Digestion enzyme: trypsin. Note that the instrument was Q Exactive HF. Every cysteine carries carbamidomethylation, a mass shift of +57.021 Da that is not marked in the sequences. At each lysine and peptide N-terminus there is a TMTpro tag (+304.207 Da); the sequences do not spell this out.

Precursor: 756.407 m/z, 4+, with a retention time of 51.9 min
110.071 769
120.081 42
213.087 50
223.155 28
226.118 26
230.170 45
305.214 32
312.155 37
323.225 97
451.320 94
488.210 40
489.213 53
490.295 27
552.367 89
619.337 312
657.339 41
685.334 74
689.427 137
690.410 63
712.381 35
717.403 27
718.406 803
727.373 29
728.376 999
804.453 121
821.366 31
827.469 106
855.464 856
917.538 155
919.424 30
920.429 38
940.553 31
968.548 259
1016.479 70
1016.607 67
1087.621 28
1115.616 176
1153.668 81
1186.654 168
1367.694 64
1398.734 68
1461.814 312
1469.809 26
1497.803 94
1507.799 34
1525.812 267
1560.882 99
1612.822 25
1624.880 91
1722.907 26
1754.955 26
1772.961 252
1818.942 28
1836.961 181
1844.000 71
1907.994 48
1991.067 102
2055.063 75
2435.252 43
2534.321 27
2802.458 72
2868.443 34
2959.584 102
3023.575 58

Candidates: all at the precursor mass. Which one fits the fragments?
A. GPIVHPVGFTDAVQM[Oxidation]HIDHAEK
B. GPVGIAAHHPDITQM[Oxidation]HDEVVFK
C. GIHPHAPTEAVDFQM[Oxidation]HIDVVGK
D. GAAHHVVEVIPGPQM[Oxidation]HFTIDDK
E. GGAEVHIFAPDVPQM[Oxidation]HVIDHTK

Final answer: E, GGAEVHIFAPDVPQM[Oxidation]HVIDHTK. Number of matched b and y ions: 2 for A, 3 for B, 4 for C, 3 for D and 22 for E.

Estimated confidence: firm, 99%
Fragment assignments: 110.071 is immonium H; 120.081 is immonium F; 213.087 is int PD; 226.118 is int PQ; 305.214 is tag ion; 312.155 is int PDV; 451.320 is y(1)+; 490.295 is b(3)+; 552.367 is y(2)+; 619.337 is b(4)+; 689.427 is y(3)+; 690.410 is a(5)+; 718.406 is b(5)+; 804.453 is y(4)+; 827.469 is a(6)+; 855.464 is b(6)+; 917.538 is y(5)+; 940.553 is a(7)+; 968.548 is b(7)+; 1016.607 is y(6)+; 1087.621 is a(8)+; 1115.616 is b(8)+; 1153.668 is y(7)+; 1186.654 is b(9)+; 1398.734 is b(11)+; 1461.814 is y(10)-CH4SO+; 1469.809 is a(12)+; 1497.803 is b(12)+; 1507.799 is y(10)-H2O+; 1525.812 is y(10)+; 1560.882 is y(11)-CH4SO+; 1624.880 is y(11)+; 1722.907 is b(14)+; 1772.961 is y(13)-CH4SO+; 1818.942 is y(13)-H2O+; 1836.961 is y(13)+; 1844.000 is y(14)-CH4SO+; 1907.994 is y(14)+; 1991.067 is y(15)-CH4SO+; 2055.063 is y(15)+